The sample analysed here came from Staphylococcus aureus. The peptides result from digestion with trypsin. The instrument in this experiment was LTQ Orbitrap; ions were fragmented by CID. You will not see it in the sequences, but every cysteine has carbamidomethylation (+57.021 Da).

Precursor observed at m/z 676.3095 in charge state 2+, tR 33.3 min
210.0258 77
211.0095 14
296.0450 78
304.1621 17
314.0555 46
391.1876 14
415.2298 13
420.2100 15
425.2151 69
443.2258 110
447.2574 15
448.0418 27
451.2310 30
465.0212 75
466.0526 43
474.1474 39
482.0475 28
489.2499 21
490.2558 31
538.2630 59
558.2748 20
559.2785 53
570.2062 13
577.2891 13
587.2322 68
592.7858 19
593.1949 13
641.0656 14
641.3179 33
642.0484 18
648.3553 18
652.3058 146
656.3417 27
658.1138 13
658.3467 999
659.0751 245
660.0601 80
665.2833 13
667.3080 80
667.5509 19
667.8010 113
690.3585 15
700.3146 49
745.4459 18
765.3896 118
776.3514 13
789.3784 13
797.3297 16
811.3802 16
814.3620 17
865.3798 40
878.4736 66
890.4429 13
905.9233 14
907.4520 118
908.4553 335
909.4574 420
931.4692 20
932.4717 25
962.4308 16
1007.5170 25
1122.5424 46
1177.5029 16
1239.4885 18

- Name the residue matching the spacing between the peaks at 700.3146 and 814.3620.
  Spacing 114.0474 -> asparagine (N), residue mass 114.0429.

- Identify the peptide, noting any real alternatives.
  NDDELLNSFER [very high]

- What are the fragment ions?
  y2: 304.1621
y3: 451.2310
b4: 474.1474
y4: 538.2630
b5-NH3: 570.2062
b5: 587.2322
y5: 652.3058
parent-H2O^2+: 667.3080
parent-NH3^2+: 667.8010
b6: 700.3146
y6: 765.3896
b7-NH3: 797.3297
b7: 814.3620
y7: 878.4736
y8: 1007.5170
y9: 1122.5424
b10: 1177.5029

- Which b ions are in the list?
  b4, b5, b6, b7 and b10.

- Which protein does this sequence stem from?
  Lipid II:glycine glycyltransferase (femX, P0C1Q0), residues 155 to 165 (other genes whose proteins hold it: 2).